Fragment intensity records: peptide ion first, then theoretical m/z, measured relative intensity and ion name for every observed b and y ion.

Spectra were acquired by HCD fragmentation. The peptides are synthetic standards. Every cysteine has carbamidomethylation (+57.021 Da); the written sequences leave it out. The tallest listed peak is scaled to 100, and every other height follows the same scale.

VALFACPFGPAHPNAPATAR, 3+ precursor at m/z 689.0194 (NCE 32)
171.113(30) "b2", 175.119(9) "y1",
246.156(1) "y2", 284.197(21) "b3",
399.217(3) "y8(2+)", 431.265(3) "b4",
467.746(5) "y9(2+)", 502.302(2) "b5",
515.294(7) "y5", 551.791(13) "y11(2+)",
580.302(26) "y12(2+)", 586.331(4) "y6",
653.836(9) "y13(2+)", 662.333(1) "b6",
700.374(3) "y7", 702.363(100) "y14(2+)",
782.378(30) "y15(2+)", 797.426(63) "y8",
817.896(30) "y16(2+)", 859.927(1) "b17(2+)",
891.431(17) "y17(2+)", 934.485(11) "y9",
947.973(5) "y18(2+)", 1005.522(3) "y10",
1102.575(9) "y11", 1159.597(8) "y12",
1306.665(3) "y13", 1403.718(5) "y14"

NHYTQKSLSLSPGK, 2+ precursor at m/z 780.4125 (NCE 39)
147.113(87) "y1", 204.134(37) "y2",
252.109(82) "b2", 301.187(100) "y3",
388.219(29) "y4", 415.172(27) "b3",
516.220(9) "b4", 588.335(12) "y6",
644.279(9) "b5", 723.391(7) "y13(2+)",
772.374(7) "b6"

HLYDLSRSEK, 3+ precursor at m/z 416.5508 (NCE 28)
147.113(49) "y1", 251.150(100) "b2",
303.664(4) "y5(2+)", 360.206(98) "y6(2+)",
363.187(5) "y3", 414.214(19) "b3",
417.719(12) "y7(2+)", 443.233(12) "b7(2+)",
486.749(14) "b8(2+)", 499.251(94) "y8(2+)",
519.289(7) "y4", 529.241(99) "b4",
551.270(64) "b9(2+)", 555.793(74) "y9(2+)",
606.321(48) "y5", 642.325(9) "b5",
719.405(30) "y6", 729.357(3) "b6",
834.432(55) "y7", 997.495(17) "y8"

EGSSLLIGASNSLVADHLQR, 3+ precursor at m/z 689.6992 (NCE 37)
175.119(34) "y1", 187.071(13) "b2",
274.103(19) "b3", 277.164(4) "y4(2+)",
303.178(20) "y2", 361.135(4) "b4",
370.196(3) "y6(2+)", 416.262(15) "y3",
419.730(7) "y7(2+)", 474.219(9) "b5",
476.272(11) "y8(2+)", 519.788(4) "y9(2+)",
553.320(100) "y4", 576.810(6) "y10(2+)",
587.304(4) "b6", 620.326(9) "y11(2+)",
655.844(6) "y12(2+)", 668.347(28) "y5",
684.355(17) "y13(2+)", 739.385(99) "y6",
740.897(8) "y14(2+)", 838.453(86) "y7",
951.537(29) "y8", 1038.569(28) "y9",
1152.612(15) "y10", 1239.644(19) "y11",
1310.681(5) "y12", 1367.703(25) "y13"

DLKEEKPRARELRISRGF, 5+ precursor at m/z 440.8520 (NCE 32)
166.086(100) "y1", 229.118(12) "b2",
424.759(44) "y7(2+)", 486.620(8) "y12(3+)",
489.276(7) "b12(3+)", 489.280(7) "y8(2+)",
572.332(31) "y14(3+)", 579.325(7) "y5",
615.346(75) "y15(3+)", 658.045(17) "y16(3+)",
733.410(6) "b12(2+)"

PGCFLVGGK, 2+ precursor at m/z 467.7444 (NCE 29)
147.113(56) "y1", 155.081(51) "b2",
204.134(24) "y2", 261.156(58) "y3",
315.112(26) "b3", 360.224(30) "y4",
462.181(17) "b4", 473.308(14) "y5",
575.265(27) "b5", 620.377(27) "y6",
674.333(17) "b6", 780.407(40) "y7",
837.429(100) "y8"

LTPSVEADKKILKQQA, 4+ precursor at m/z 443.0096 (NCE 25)
215.139(19) "b2", 218.114(1) "y2",
294.179(1) "y5(2+)", 319.547(1) "y8(3+)",
346.172(1) "y3", 350.721(1) "y6(2+)",
357.889(1) "y9(3+)", 381.568(1) "y10(3+)",
399.224(1) "b4", 414.769(2) "y7(2+)",
424.582(1) "y11(3+)", 457.605(1) "y12(3+)",
474.267(2) "y4", 478.816(16) "y8(2+)",
486.616(2) "y13(3+)", 498.292(1) "b5",
518.966(100) "y14(3+)", 535.298(1) "b10(2+)",
536.330(1) "y9(2+)", 552.649(6) "y15(3+)",
560.661(1) "b15(3+)", 571.848(3) "y10(2+)",
587.351(3) "y5", 591.840(1) "b11(2+)",
636.370(4) "y11(2+)", 685.904(5) "y12(2+)",
700.435(2) "y6", 729.420(10) "y13(2+)",
777.946(1) "y14(2+)", 828.530(1) "y7",
956.625(1) "y8"

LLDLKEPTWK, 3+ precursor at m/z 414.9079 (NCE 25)
147.113(9) "y1", 227.175(16) "b2",
266.150(6) "y4(2+)", 333.192(8) "y2",
342.202(10) "b3", 356.716(1) "b6(2+)",
394.719(17) "y6(2+)", 434.240(3) "y3",
451.261(48) "y7(2+)", 455.286(1) "b4",
508.774(100) "y8(2+)", 531.293(29) "y4",
565.316(89) "y9(2+)", 583.381(1) "b5",
660.335(21) "y5", 712.424(1) "b6",
788.430(17) "y6", 901.514(4) "y7",
910.524(1) "b8", 1016.541(1) "y8"

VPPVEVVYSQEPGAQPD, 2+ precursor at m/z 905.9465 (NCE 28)
134.045(3) "y1", 197.128(2) "b2",
231.098(100) "y2", 294.181(3) "b3",
359.156(4) "y3", 393.250(2) "b4",
522.292(8) "b5", 584.267(32) "y6",
621.361(20) "b6", 713.310(3) "y7",
720.429(17) "b7", 883.492(13) "b8",
970.524(4) "b9", 1098.583(8) "b10",
1227.626(40) "b11", 1452.737(6) "b14",
1580.796(9) "b15"

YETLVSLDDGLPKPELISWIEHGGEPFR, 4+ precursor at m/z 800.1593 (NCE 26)
175.119(2) "y1", 293.113(54) "b2",
394.161(26) "b3", 400.196(6) "y7(2+)",
419.240(5) "y3", 464.717(2) "y8(2+)",
507.245(8) "b4", 521.259(2) "y9(2+)",
548.283(1) "y4", 589.634(1) "y15(3+)",
605.304(2) "y5", 606.313(7) "b5",
614.299(2) "y10(2+)", 632.332(1) "y16(3+)",
657.815(2) "y11(2+)", 662.326(6) "y6",
664.683(3) "y17(3+)", 693.345(1) "b6",
702.377(1) "y18(3+)", 714.357(1) "y12(2+)",
721.385(4) "y19(3+)", 759.727(4) "y20(3+)",
770.899(1) "y13(2+)", 798.069(7) "y21(3+)",
799.385(6) "y7", 806.429(1) "b7",
835.764(9) "y22(3+)", 864.775(44) "y23(3+)",
865.111(100) "b23(3+)", 883.947(6) "y15(2+)",
885.962(1) "b16(2+)", 897.797(35) "y24(3+)",
928.427(4) "y8", 935.492(9) "y25(3+)",
969.175(26) "y26(3+)", 996.521(11) "y17(2+)",
1041.511(2) "y9", 1081.573(2) "y19(2+)",
1139.087(1) "y20(2+)", 1196.600(2) "y21(2+)",
1227.591(1) "y10", 1296.658(2) "y23(2+)",
1297.163(3) "b23(2+)", 1314.623(1) "y11"

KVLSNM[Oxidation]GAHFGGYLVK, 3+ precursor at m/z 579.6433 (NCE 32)
147.113(100) "y1", 228.171(30) "b2",
246.181(51) "y2", 341.255(9) "b3",
345.186(5) "b6(2+)", 359.265(11) "y3",
373.697(3) "b7(2+)", 428.287(2) "b4",
460.753(22) "y8(2+)", 477.745(18) "b9(2+)",
496.272(2) "y9(2+)", 522.329(2) "y4",
524.782(5) "y10(2+)", 542.330(2) "b5",
551.279(6) "b10(2+)", 579.790(12) "b11(2+)",
598.300(11) "y11(2+)", 608.301(26) "b12(2+)",
636.372(31) "y6", 655.322(20) "y12(2+)",
689.832(57) "b13(2+)", 698.838(58) "y13(2+)",
746.374(39) "b14(2+)", 746.387(39) "b7",
755.380(91) "y14(2+)", 783.440(34) "y7",
795.909(7) "b15(2+)", 804.914(32) "y15(2+)",
817.424(7) "b8", 920.499(21) "y8",
954.483(3) "b9", 991.536(4) "y9",
1048.557(14) "y10", 1158.572(1) "b11",
1195.593(2) "y11", 1215.594(1) "b12",
1309.636(1) "y12", 1378.657(1) "b13",
1396.668(2) "y13"

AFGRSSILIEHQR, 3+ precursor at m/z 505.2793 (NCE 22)
175.119(9) "y1", 219.113(3) "b2",
220.622(16) "y3(2+)", 276.134(12) "b3",
285.143(11) "y4(2+)", 303.178(18) "y2",
341.685(35) "y5(2+)", 360.195(4) "b7(2+)",
398.227(40) "y6(2+)", 416.737(27) "b8(2+)",
440.236(57) "y3", 473.279(17) "b9(2+)",
537.801(10) "b10(2+)", 569.279(100) "y4",
606.330(15) "b11(2+)", 648.363(23) "y11(2+)",
670.359(10) "b12(2+)", 682.363(75) "y5",
719.383(62) "b7", 721.897(5) "y12(2+)",
795.447(14) "y6", 832.468(73) "b8",
945.552(11) "b9", 1074.594(10) "b10"

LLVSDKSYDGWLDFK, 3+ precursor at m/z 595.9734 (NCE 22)
147.113(1) "y1", 227.175(19) "b2",
294.181(4) "y2", 326.244(2) "b3",
383.200(1) "y6(2+)", 409.208(1) "y3",
511.264(1) "b9(2+)", 522.292(2) "y4",
629.809(1) "y10(2+)", 632.814(1) "b11(2+)",
730.838(25) "y12(2+)", 743.430(1) "b7",
746.870(1) "b13(2+)", 765.393(2) "y6",
780.372(100) "y13(2+)", 836.914(13) "y14(2+)",
880.420(1) "y7", 1043.483(1) "y8",
1078.542(1) "b10", 1130.515(1) "y9"

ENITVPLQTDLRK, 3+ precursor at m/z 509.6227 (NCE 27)
147.113(1) "y1", 208.653(1) "y3(2+)",
244.093(9) "b2", 303.214(1) "y2",
316.690(1) "y5(2+)", 357.177(1) "b3",
380.719(2) "y6(2+)", 416.298(5) "y3",
437.261(2) "y7(2+)", 458.225(1) "b4",
485.788(100) "y8(2+)", 531.325(1) "y4",
535.322(29) "y9(2+)", 557.293(1) "b5",
585.846(28) "y10(2+)", 632.373(5) "y5",
642.388(8) "y11(2+)", 654.346(1) "b6",
690.878(1) "b12(2+)", 699.409(1) "y12(2+)",
760.431(6) "y6", 873.515(2) "y7",
970.568(10) "y8", 1069.636(1) "y9"